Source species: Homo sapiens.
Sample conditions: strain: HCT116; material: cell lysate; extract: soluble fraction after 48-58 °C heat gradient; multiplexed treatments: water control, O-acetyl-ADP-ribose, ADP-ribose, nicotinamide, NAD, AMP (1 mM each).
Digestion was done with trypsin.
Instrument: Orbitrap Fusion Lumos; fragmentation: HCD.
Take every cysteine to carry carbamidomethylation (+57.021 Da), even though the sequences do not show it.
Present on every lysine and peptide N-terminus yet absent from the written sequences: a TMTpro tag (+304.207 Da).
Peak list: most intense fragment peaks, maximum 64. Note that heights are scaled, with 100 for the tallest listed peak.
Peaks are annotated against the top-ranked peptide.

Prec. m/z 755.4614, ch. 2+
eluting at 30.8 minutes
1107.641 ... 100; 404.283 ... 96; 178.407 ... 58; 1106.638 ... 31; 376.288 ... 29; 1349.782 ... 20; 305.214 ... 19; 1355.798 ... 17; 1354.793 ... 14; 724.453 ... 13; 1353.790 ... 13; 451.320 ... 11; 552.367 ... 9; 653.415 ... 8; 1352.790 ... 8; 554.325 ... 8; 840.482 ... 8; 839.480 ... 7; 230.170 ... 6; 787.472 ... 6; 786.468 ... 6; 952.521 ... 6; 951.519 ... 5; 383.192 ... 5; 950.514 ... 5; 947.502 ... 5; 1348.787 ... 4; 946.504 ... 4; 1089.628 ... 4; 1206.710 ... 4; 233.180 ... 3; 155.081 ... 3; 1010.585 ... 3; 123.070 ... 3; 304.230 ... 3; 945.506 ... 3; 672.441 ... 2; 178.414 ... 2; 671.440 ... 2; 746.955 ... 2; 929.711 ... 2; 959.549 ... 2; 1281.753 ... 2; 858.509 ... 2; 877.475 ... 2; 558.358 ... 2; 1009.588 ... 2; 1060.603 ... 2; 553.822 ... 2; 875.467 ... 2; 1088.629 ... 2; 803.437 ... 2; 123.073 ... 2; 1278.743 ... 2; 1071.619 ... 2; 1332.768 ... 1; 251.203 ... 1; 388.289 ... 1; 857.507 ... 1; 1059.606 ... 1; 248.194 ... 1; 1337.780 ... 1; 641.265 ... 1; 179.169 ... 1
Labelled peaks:
451.32: y1
552.37: y2
653.42: y3
724.45: y4
839.48: y5
1009.59: y7
1106.64: y8
553.82: y8^2+
404.28: b1
558.36: b3
671.44: b4
786.47: b5
857.51: b6
1059.61: b8
1088.63: y8-H2O
376.29: a1
383.19: internal PGID
305.21: intact tag
840.48: y5 13C
Top hit: VPGIDATTK (confidence 0.99)
PTMs: only the fixed ones
Calculated mass: 1508.9059 Da
Mass error: +1.5 ppm
Intensity explained: 43%
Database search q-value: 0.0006
Protein match: Neuroblast differentiation-associated protein AHNAK (AHNAK, Q09666)
Taxon: Homo sapiens